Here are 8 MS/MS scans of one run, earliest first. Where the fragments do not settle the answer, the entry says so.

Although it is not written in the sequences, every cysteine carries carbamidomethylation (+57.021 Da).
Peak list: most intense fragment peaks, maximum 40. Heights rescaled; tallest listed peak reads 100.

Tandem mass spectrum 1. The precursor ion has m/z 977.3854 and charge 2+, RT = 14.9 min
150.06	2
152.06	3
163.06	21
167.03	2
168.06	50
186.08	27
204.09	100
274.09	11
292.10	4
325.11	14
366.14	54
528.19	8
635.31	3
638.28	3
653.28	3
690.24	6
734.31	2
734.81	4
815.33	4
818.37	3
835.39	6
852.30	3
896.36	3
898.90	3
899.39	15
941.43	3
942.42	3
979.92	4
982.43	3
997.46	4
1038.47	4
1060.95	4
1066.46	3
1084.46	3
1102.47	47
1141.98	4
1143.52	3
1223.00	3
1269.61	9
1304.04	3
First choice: not identified

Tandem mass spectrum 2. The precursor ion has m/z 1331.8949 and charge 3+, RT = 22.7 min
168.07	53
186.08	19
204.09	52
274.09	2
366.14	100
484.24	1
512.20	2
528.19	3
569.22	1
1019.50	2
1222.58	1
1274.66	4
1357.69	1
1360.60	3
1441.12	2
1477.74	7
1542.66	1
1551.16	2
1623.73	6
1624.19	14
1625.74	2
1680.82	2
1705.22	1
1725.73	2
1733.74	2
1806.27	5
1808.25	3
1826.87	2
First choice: unassigned

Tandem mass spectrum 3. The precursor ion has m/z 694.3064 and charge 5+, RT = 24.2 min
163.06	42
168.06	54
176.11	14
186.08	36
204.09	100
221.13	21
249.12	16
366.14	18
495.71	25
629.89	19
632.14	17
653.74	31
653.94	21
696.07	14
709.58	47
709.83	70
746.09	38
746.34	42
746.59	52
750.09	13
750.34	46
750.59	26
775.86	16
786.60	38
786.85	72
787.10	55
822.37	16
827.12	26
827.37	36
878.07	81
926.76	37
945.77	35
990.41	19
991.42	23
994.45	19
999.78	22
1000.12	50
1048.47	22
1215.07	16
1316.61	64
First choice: no reliable match

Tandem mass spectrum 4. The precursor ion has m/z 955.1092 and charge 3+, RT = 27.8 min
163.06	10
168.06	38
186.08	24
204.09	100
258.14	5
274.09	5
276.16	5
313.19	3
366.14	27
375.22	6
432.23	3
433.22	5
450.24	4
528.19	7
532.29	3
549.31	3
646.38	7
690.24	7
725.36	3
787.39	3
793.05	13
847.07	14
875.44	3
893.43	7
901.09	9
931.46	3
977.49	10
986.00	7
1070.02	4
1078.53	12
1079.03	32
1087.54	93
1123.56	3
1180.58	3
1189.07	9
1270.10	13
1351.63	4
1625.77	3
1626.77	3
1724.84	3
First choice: QAIHVGN[Glycan:HexNAc2Hex3]QTFNDGTIVEK, probability 90%
Mods: an N-glycan of composition HexNAc2Hex3 on N7
Monoisotopic mass: 2862.3030 Da
Order not fixed by the main ion series: Q1-I3, G6-Q8, T9-F10, N11-D12, G13-I15, E17-K18
Identified fragments:
HexNAc-2H2O oxonium: 168.06
HexNAc-H2O oxonium: 186.08
HexNAc oxonium: 204.09
y2-H2O: 258.14
y2: 276.16
b3: 313.19
HexHexNAc oxonium: 366.14
y3: 375.22
b4-H2O: 432.23
b4-NH3: 433.22
b4: 450.24
Hex2HexNAc oxonium: 528.19
b5-NH3: 532.29
b5: 549.31
y6: 646.38
Y1+++: 725.36
Y2+++: 793.05
Y3+++: 847.07
y8: 875.44
Y4+++: 901.09
Y0++: 986.00
Y1++: 1087.54
y10: 1123.56
Y2++: 1189.07
Y3++: 1270.10

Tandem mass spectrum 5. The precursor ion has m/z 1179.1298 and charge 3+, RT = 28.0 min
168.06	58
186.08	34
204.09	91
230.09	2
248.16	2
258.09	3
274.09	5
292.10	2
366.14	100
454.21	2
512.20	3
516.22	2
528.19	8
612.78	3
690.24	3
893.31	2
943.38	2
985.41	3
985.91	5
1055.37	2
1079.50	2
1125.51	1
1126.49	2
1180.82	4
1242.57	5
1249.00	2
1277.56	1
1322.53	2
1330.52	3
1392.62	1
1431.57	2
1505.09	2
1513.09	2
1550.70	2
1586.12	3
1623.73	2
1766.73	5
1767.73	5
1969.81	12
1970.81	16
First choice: no reliable match

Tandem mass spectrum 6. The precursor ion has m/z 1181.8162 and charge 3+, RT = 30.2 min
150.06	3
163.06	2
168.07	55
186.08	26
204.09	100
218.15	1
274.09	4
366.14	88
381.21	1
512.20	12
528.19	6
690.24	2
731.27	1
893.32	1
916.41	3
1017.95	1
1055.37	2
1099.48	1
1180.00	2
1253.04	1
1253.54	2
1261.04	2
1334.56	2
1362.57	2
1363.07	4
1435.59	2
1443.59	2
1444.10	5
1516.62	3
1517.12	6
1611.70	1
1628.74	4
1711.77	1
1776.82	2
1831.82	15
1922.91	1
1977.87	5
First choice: no confident match

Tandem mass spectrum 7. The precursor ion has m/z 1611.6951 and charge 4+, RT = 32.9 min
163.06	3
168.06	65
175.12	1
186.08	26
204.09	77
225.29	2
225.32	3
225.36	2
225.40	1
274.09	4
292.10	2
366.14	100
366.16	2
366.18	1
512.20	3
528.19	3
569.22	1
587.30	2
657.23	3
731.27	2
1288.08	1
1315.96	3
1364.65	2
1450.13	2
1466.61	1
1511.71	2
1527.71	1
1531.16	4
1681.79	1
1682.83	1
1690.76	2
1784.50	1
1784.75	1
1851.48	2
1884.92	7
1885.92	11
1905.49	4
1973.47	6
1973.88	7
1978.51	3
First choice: none found

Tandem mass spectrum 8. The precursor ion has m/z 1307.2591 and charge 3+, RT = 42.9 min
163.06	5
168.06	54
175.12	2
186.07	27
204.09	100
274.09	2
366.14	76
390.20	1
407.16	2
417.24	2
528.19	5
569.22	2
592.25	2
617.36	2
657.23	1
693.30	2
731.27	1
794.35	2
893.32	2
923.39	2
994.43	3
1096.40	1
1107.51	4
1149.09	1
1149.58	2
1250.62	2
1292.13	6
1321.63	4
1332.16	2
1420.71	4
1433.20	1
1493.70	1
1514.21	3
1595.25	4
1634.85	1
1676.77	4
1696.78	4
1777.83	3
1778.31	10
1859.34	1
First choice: FVNVTIVTILAETTSDNEK plus an N-glycan near 1826 Da; its composition is open, probability 90%
Identified fragments:
HexNAc-2H2O oxonium: 168.06
HexNAc-H2O oxonium: 186.07
HexNAc oxonium: 204.09
HexHexNAc oxonium: 366.14
y3: 390.20
Hex2HexNAc oxonium: 528.19
y5: 592.25
y6: 693.30
y7: 794.35
y8: 923.39
y9: 994.43
y10: 1107.51
Y1++: 1149.09
Y1++ 13C: 1149.58
Y2++: 1250.62
y12: 1321.63
y13: 1420.71
Y5++: 1493.70
y15: 1634.85

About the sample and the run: Proteolysis: trypsin. The method of fragmentation was HCD.